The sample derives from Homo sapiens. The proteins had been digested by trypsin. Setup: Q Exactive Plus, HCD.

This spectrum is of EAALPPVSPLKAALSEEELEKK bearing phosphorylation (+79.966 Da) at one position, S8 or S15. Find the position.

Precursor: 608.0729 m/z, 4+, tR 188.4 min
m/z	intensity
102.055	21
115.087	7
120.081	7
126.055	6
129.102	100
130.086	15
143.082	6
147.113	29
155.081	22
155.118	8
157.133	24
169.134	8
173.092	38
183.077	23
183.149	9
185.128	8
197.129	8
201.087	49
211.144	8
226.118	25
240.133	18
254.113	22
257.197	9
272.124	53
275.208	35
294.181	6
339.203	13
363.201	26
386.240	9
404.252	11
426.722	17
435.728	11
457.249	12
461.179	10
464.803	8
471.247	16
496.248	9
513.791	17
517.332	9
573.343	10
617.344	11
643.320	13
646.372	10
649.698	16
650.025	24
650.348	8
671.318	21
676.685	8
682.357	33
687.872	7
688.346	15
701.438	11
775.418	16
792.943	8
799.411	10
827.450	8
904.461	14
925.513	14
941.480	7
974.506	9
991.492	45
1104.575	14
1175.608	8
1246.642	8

Looking at y8(2+) at 496.248, y8 at 991.492 and y9 at 1104.575, the match is with S8, not with S15. The position is S8, as in EAALPPVS[+79.9663]PLKAALSEEELEKK.

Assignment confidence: 0.99
Ions assigned: 147.113: y1, 275.208: y2, 404.252: y3, 517.332: y4, 646.372: y5, 775.418: y6, 904.461: y7, 991.492: y8, 496.248: y8(2+), 1104.575: y9, 1175.608: y10, 1246.642: y11, 687.872: y12(2+), 792.943: y14(2+), 974.506: y17(2+), 682.357: y18(3+), 201.087: b2, 272.124: b3, 129.102: y1-H2O, 130.086: y1-NH3, 257.197: y2-H2O, 386.240: y3-H2O, 827.450: y15-H3PO4(2+), 925.513: y17-H3PO4(2+), 183.077: b2-H2O, 254.113: b3-H2O, 102.055: a1, 173.092: a2, 115.087: int. AA-CO, 143.082: int. AA, 157.133: int. AL-CO, 169.134: int. PV-CO, 183.149: int. LP-CO, 185.128: int. AL, 197.129: int. PV, 211.144: int. LP, 294.181: int. PPV, 461.179: int. PPVS[+79.9663], 671.318: int. PPVS[+79.9663]PL